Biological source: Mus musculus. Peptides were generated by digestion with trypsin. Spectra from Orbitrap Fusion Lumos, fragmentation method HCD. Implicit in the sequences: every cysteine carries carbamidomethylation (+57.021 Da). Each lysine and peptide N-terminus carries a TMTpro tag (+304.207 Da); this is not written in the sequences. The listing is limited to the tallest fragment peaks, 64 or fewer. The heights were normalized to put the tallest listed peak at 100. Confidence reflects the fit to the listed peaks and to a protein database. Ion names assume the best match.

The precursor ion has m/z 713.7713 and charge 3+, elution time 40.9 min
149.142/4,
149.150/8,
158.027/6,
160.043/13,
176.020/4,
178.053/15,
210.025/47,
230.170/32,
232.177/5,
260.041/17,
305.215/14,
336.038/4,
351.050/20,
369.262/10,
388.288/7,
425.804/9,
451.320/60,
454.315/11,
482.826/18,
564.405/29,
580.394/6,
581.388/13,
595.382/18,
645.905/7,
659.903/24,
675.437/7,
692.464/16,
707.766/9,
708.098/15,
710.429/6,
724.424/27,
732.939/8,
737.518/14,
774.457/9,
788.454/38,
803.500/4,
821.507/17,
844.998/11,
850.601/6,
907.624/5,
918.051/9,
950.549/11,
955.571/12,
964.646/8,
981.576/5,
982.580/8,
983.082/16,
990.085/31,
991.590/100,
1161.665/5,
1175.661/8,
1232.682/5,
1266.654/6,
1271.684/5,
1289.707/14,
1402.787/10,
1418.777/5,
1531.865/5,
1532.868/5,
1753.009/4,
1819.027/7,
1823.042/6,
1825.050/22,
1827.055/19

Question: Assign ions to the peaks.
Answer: 451.320: y1+ +K, 564.405: y2+ +I, 692.464: y3+ +Q, 821.507: y4+ +E, 950.549: y5+ +E, 1175.661: y7+ +PQ, 1232.682: y8+ +G, 1289.707: y9+ +G, 1402.787: y10+ +L, 737.518: b1+ +K, 369.262: b1++, 850.601: b2+ +L, 425.804: b2++, 907.624: b3+ +G, 454.315: b3++, 964.646: b4+ +G, 482.826: b4++, 595.382: b6++ +PQ, 659.903: b7++ +E, 724.424: b8++ +E, 788.454: b9++ +Q, 844.998: b10++ +I, 675.437: y3-NH3+, 803.500: y4-H2O+, 1271.684: y9-H2O+, 707.766: precursor-H2O+++, 708.098: precursor-NH3+++, 305.215: intact tag

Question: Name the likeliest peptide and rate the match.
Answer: {"KLGGPQEEQIK": "very strong"}